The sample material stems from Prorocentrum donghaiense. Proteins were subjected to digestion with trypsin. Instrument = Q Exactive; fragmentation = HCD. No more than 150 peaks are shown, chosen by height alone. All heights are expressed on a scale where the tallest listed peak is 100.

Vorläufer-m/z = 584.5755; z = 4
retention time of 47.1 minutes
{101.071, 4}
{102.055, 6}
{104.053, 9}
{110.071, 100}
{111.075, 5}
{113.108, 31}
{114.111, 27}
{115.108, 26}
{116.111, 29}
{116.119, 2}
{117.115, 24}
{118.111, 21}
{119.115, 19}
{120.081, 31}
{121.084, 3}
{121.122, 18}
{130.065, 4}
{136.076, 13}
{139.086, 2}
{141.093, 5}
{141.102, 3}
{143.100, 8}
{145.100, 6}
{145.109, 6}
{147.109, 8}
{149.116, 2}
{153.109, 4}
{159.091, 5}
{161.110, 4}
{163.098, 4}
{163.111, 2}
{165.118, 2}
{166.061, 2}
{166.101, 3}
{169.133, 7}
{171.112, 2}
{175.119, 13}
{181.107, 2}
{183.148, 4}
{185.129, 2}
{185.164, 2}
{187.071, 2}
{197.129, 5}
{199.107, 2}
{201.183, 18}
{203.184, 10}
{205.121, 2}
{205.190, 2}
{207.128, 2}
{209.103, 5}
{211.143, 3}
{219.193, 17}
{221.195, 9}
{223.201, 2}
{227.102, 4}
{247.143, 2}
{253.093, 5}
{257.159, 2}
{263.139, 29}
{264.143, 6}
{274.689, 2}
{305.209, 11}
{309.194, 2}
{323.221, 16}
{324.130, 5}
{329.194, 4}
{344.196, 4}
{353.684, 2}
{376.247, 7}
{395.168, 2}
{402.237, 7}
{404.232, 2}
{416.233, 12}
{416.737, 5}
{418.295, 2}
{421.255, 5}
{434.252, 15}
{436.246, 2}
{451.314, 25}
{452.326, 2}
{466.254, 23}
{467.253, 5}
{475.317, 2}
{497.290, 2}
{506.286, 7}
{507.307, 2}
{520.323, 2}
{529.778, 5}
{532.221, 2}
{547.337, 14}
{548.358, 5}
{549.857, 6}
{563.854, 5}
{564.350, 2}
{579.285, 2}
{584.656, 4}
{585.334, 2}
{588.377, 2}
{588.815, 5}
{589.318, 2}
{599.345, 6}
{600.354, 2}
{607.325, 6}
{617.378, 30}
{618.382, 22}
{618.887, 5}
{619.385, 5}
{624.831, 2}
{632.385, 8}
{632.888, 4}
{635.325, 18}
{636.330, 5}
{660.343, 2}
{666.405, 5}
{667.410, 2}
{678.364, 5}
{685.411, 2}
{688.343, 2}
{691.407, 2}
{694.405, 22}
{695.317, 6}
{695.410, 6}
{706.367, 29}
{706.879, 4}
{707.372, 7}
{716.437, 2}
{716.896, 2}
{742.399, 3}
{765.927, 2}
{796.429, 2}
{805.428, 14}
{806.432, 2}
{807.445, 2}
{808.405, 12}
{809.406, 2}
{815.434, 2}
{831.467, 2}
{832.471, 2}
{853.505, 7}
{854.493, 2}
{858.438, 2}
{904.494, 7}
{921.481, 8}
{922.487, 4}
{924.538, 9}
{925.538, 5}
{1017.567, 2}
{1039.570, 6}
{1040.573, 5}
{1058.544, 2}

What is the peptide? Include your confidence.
{"[+304.2054]-SGGEAVVLAAHDAHVPVFVR": 0.99}

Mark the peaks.
110.071 imm. H, 113.108 tag reporter, 617.378 y5, 706.367 b5, 116.111 tag reporter, 114.111 tag reporter, 115.108 tag reporter, 117.115 tag reporter, 618.382 y5 13C, 118.111 tag reporter, 119.115 tag reporter, 121.122 tag reporter, 635.325 b4, 805.428 b6, 175.119 y1, 305.209 cleaved tag, 924.538 y8, 506.286 b3, 904.494 b7, 707.372 b5 13C, 853.505 y7, 1039.570 y9, 102.055 imm. E, 111.075 imm. H 13C, 1040.573 y9 13C, 619.385 y5 13C2, 324.130 internal-AHD, 588.815 y10(2+), 421.255 y3, 925.538 y8 13C, 636.330 b4 13C, 344.196 internal-PVF, 806.432 b6 13C, 395.168 internal-AAHD, 716.437 y6, 688.343 b5-18, 520.323 y4, 257.159 y2-17, 765.927 y14(2+), 589.318 y10(2+) 13C, 309.194 y5(2+), 116.119 tag reporter, 1017.567 b8, 404.232 y3-17